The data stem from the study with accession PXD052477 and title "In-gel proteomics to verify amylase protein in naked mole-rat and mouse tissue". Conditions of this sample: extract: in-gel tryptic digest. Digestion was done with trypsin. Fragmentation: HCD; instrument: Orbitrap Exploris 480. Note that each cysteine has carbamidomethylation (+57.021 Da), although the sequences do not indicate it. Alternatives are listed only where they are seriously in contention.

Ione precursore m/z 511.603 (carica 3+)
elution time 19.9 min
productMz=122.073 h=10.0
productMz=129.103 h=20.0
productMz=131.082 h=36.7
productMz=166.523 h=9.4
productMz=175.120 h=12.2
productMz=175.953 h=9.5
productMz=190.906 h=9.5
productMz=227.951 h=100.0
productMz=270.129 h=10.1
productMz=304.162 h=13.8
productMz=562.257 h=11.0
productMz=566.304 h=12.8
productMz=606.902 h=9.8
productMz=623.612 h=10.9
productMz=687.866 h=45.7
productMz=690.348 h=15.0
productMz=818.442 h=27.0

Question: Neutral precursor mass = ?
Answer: Take the m/z, subtract 1.00728, multiply what remains by 3, and you get 1531.787 Da.

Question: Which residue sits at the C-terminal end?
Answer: The residue is arginine (R).

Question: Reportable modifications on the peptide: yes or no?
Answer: No.

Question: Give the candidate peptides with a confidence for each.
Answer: SASQDLIKKEEER [confident]

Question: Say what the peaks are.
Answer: y1 175.120; y2 304.162; y4 562.257; y5 690.348; y6 818.442; y11(2+) 687.866; a2 131.082

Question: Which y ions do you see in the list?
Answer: y1, y2, y4, y5, y6 and y11.

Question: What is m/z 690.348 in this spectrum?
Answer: The signal at m/z 690.348 corresponds to y5, namely the last 5 residues (KEEER), charge 1+.

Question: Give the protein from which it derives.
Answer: LIM and calponin homology domains-containing protein 1 (Limch1, Q3UH68, Mus musculus), residues 377 to 389 (other genes whose proteins hold it: 2).